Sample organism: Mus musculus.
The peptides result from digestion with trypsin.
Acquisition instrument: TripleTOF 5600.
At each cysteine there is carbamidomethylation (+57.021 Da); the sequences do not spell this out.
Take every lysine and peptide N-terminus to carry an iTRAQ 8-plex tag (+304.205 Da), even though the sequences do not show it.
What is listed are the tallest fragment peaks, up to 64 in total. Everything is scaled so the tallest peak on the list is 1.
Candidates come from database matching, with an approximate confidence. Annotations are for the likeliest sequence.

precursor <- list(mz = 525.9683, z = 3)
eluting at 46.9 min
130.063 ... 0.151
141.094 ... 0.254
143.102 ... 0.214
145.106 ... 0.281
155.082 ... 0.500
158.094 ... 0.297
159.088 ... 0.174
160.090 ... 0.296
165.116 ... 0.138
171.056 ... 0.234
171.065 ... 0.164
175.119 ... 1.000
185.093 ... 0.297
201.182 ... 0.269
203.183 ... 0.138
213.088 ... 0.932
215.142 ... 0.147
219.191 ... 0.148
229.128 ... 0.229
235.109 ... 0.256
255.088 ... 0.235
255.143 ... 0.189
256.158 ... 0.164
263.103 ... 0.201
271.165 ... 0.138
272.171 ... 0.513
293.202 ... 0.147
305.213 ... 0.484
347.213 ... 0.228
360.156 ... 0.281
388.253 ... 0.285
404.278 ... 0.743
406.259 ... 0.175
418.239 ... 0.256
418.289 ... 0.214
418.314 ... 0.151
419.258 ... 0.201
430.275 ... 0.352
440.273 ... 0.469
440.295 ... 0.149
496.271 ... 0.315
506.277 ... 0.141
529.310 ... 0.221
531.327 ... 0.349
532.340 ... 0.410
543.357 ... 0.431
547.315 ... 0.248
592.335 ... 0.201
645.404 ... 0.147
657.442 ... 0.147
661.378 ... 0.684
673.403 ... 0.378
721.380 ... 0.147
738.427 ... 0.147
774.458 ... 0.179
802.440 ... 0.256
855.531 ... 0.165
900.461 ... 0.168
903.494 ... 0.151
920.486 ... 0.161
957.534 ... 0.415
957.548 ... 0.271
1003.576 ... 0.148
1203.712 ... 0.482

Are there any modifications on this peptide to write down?
Negative.

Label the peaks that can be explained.
y1 +R (175.119) | y4 +ATA (418.239) | y5 +L (531.327) | y7 +AA (673.403) | y8 +E (802.440) | b1 +V (404.278) | b2 +Q (532.340) | b3 +E (661.378) | b4 +L (774.458) | b5 +E (903.494) | y1-NH3 (158.094) | y2-NH3 (229.128) | b6-NH3 (957.534) | whole tag (305.213)

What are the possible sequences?
VQELEAALATAR
Confidence: 99%

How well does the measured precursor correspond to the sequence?
Taking 525.9718 as the calculated m/z, the error equals -6.6 ppm.

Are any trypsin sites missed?
It has none.

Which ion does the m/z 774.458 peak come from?
What appears at m/z 774.458 is b4, namely the first 4 residues (VQEL), charge 1+.

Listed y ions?
y1, y4, y5, y7 and y8.